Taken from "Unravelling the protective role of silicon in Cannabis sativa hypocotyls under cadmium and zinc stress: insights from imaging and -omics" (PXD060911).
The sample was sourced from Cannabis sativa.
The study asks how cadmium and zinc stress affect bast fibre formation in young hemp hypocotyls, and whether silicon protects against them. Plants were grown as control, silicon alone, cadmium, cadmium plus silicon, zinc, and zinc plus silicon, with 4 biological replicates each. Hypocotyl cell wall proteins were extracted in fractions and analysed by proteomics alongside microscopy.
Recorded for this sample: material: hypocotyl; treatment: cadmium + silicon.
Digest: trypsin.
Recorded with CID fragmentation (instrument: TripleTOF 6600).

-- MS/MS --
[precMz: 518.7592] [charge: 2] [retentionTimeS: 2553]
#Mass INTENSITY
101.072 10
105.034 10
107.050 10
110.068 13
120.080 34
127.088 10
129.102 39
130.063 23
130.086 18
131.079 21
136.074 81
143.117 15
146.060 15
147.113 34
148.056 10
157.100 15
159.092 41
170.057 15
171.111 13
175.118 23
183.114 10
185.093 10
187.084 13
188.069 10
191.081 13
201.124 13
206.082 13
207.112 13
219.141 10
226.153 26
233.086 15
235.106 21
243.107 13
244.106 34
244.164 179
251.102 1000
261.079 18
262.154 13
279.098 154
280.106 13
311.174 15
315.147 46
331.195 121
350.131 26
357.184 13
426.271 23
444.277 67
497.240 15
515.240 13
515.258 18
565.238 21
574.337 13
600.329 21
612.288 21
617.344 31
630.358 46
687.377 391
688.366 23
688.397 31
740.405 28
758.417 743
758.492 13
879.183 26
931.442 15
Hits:
1) DYAGWLSPK (confidence 0.99)
Molecular formula: C49H69N11O14
Precursor error: +1.3 ppm
Bonds covered: 7 of 8
Precursor neutral mass: 1035.504 Da
Residues whose order the peaks leave open: D1-Y2
Peak labels: a2 (251.102); y7 (758.417); y6 (687.377); y2 (244.164); b2 (279.098); y3 (331.195); immonium Y (136.074); y4 (444.277); y5 (630.358); immonium W (159.092); y1-H2O (129.102); y1 (147.113); internal GW (244.106); y7-H2O (740.405); y2-H2O (226.153); b3 (350.131); y4-H2O (426.271); internal YA (235.106); y1-NH3 (130.086); internal YA-CO (207.112); internal SP (185.093)